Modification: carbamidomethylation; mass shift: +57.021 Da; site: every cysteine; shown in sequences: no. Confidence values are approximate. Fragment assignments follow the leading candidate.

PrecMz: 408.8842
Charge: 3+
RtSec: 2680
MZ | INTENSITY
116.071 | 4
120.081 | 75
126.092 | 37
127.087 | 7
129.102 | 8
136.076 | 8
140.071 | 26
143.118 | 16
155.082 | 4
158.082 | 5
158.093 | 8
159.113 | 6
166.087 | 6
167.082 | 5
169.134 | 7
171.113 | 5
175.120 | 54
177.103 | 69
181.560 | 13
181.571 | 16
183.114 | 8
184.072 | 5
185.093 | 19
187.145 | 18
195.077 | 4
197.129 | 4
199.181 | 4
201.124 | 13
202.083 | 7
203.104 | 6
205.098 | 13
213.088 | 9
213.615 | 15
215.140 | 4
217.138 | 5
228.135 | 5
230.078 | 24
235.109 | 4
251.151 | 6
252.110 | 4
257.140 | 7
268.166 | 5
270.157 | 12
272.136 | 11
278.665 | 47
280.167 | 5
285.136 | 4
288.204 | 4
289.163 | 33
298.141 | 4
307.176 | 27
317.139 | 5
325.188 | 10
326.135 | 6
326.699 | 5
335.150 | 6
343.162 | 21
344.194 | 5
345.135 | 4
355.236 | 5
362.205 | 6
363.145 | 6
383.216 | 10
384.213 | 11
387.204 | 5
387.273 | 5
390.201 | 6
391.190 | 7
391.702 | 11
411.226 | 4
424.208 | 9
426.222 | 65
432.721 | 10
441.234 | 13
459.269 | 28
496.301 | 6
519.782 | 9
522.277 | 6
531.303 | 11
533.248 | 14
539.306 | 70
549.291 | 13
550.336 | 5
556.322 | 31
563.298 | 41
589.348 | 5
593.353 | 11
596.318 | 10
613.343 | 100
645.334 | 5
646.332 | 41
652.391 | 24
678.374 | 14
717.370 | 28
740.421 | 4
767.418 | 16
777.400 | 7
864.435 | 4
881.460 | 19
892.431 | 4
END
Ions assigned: 175.120 y1 +R, 289.163 y2 +N, 426.222 y3 +H, 213.615 y3++, 539.306 y4 +L, 270.157 y4++, 652.391 y5 +I, 326.699 y5++, 767.418 y6 +D, 384.213 y6++, 881.460 y7 +N, 441.234 y7++, 158.093 y1-NH3, 272.136 y2-NH3, 522.277 y4-NH3, 864.435 y7-NH3, 432.721 y7-NH3++, 213.088 b2-H2O, 203.104 a2, 343.162 internal-IND
Best hit: ETINDILHNR
Certainty: 99%
Not ruled out: none
Molecular formula: C51H85N17O18
Explained intensity: 28%
Bond coverage: 7 of 9
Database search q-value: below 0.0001
Protein match: DNA polymerase delta catalytic subunit (POL3, P15436)
Location: 872-881
Order taken from the database: E1-I3

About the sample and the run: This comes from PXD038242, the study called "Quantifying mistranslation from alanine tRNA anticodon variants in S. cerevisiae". The sample was taken from Saccharomyces cerevisiae. The sample was digested using trypsin. Acquisition details: instrument Orbitrap Eclipse, fragmentation HCD.